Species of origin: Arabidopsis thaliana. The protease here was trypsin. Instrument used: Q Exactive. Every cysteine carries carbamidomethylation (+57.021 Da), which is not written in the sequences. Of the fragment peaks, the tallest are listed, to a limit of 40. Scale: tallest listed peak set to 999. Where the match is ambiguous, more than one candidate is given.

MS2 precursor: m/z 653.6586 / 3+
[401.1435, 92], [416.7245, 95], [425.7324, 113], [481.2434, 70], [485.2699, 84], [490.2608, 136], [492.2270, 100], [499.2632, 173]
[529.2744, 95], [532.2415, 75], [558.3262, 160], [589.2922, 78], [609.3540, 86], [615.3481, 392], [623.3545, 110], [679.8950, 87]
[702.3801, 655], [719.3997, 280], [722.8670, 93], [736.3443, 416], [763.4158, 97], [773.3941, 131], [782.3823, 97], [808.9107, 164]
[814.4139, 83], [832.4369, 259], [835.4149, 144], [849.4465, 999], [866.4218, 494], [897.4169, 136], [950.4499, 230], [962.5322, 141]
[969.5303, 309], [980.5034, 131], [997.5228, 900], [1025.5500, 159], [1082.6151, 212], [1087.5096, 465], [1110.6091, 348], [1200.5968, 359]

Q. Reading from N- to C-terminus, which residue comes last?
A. Lysine (K).

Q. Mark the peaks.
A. y4 492.2270; y6 736.3443; y7 835.4149; y8 950.4499; y9 1087.5096; y10 1200.5968; y12(2+) 722.8670; y13(2+) 773.3941; y14(2+) 808.9107; y15(2+) 866.4218

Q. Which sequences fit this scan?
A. NIDATMILHDVPFTEDK (0.99)

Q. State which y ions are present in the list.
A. y4, y6, y7, y8, y9, y10, y12, y13, y14 and y15.

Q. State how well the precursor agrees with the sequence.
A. Expected m/z 653.6558; deviation +4.3 ppm.